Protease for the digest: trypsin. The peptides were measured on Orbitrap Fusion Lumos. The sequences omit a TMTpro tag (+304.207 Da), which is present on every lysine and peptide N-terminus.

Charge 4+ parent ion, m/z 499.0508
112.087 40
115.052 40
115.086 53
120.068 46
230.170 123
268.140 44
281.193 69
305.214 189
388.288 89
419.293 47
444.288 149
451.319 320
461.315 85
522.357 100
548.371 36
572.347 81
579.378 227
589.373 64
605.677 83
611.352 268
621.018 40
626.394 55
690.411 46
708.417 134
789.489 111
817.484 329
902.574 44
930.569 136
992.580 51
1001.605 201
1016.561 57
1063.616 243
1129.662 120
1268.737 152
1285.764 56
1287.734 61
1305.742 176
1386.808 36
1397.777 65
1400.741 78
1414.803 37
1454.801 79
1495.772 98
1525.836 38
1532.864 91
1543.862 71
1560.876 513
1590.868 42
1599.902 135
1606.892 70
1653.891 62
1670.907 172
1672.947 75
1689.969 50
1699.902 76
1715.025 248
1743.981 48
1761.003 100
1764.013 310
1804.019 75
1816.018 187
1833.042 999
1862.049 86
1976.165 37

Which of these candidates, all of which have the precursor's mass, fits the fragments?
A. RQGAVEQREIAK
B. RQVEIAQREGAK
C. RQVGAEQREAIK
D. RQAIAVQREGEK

Candidate B, RQVEIAQREGAK. b and y ions matched: 5 for A, 16 for B, 5 for C and 4 for D.

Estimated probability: 99%
Peak assignments: 451.319: y1; 522.357: y2; 579.378: y3; 708.417: y4; 992.580: y6; 1063.616: y7; 1305.742: y9; 1532.864: y11; 461.315: b1; 589.373: b2; 817.484: b4; 930.569: b5; 1001.605: b6; 1129.662: b7; 1285.764: b8; 1414.803: b9; 690.411: y4-18; 1287.734: y9-18; 1386.808: y10-18; 572.347: b2-17; 1268.737: b8-17; 1397.777: b9-17; 1454.801: b10-17; 1525.836: b11-17; 789.489: a4; 902.574: a5; 112.087: R-17 immonium; 305.214: whole tag